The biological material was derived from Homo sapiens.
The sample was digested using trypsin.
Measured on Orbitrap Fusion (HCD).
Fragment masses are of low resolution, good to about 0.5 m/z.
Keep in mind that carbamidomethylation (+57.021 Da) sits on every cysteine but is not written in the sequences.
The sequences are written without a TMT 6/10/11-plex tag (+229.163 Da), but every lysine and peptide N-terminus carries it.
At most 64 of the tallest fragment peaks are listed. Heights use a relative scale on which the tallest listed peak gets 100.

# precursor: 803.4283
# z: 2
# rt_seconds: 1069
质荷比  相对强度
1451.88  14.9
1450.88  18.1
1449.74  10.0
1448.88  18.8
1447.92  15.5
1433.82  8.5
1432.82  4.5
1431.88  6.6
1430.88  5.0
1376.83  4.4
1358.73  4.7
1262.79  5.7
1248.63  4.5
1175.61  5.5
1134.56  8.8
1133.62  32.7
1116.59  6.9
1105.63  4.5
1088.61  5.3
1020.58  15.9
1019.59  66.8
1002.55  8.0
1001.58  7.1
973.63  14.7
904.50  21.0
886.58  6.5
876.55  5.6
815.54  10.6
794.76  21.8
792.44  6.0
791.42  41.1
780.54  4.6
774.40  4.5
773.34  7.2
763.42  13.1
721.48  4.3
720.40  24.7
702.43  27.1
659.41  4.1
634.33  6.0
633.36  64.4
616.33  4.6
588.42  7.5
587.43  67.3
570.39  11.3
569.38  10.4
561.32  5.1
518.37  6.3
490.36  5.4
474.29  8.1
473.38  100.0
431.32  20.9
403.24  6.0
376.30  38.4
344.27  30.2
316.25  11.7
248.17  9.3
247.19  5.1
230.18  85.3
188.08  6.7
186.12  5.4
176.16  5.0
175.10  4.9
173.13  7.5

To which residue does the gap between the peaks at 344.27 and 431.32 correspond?
The observed gap, 87.05, agrees with the residue mass of serine (S), 87.03.

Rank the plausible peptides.
NSSDSAIDNPK, high, 99%

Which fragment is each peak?
ion	m/z
y1+ +K	376.30
y2+ +P	473.38
y3+ +N	587.43
y4+ +D	702.43
y5+ +I	815.54
y7+ +SA	973.63
y8+ +D	1088.61
y9+ +S	1175.61
y10+ +S	1262.79
b1+ +N	344.27
b2+ +S	431.32
b3+ +S	518.37
b4+ +D	633.36
b5+ +S	720.40
b6+ +A	791.42
b7+ +I	904.50
b8+ +D	1019.59
b9+ +N	1133.62
y3-H2O+	569.38
y3-NH3+	570.39
b4-NH3+	616.33
b6-H2O+	773.34
b8-H2O+	1001.58
b8-NH3+	1002.55
b9-NH3+	1116.59
a1+	316.25
a2+	403.24
a3+	490.36
a6+	763.42
a7+	876.55
a9+	1105.63
precursor-H2O++	794.76
y2+ isotope	474.29
b4+ isotope	634.33
b5+ isotope	721.48
b6+ isotope	792.44
b8+ isotope	1020.58
b9+ isotope	1134.56

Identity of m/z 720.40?
m/z 720.40 is b5+: the first 5 residues (NSSDS), charge 1+.

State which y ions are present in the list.
y1, y2, y3, y4, y5, y7, y8, y9 and y10.

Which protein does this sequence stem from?
Transcriptional regulator ATRX (ATRX, P46100), residues 702 to 712.